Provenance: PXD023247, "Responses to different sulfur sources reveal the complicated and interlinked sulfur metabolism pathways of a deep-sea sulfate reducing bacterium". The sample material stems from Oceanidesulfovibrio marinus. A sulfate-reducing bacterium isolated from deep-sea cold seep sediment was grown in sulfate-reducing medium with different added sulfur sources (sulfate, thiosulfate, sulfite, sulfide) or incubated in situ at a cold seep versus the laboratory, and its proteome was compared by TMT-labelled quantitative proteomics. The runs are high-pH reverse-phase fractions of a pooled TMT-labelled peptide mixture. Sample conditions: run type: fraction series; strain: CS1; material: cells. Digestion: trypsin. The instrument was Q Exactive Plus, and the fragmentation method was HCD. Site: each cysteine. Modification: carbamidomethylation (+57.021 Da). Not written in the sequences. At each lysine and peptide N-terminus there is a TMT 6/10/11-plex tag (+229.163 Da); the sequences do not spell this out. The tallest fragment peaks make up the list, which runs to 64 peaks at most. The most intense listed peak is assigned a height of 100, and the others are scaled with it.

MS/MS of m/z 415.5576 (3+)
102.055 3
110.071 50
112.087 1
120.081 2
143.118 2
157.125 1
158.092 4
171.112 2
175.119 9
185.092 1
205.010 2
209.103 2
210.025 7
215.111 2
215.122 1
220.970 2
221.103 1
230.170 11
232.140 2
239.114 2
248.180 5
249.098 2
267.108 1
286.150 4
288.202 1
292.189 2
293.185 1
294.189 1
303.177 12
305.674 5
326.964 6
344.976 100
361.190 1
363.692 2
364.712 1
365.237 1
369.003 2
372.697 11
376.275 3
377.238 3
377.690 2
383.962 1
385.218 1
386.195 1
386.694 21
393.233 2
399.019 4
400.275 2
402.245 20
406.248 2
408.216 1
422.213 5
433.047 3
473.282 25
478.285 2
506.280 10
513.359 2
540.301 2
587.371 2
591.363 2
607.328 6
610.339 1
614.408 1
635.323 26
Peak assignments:
imm H 110.07
b3 635.32
y5 473.28
b4++ 386.69
y4 402.25
y3 303.18
tag ion 230.17
b2 506.28
y1 175.12
a3 607.33
y6++ 305.67
b5++ 422.21
y1-NH3 158.09
y3-NH3 286.15
imm E 102.06
b1 377.24
a2 478.29
y2-NH3 215.11
internal-AV 171.11
imm F 120.08
y2 232.14
b4-H2O++ 377.69
internal-AV-CO 143.12
internal-EH-CO 239.11
internal-HA 209.10
internal-EH-H2O 249.10
internal-EH 267.11
y6 610.34
imm R-NH3 112.09
y4-NH3 385.22
y7-H2O++ 361.19
Peptide call: FEEHAVAGR (99%)
Mods: only the fixed ones
Calculated monoisotopic mass: 1243.6512 Da
Precursor mass error: -0.2 ppm
Share of listed intensity explained: 57%
Cleavages seen: 8 of 8
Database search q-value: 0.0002
Protein match: tRNA (Adenosine(37)-N6)-threonylcarbamoyltransferase complex dimerization subunit type 1 TsaB (tsaB, A0ABX6NEX6)
Stretches of unproven order: none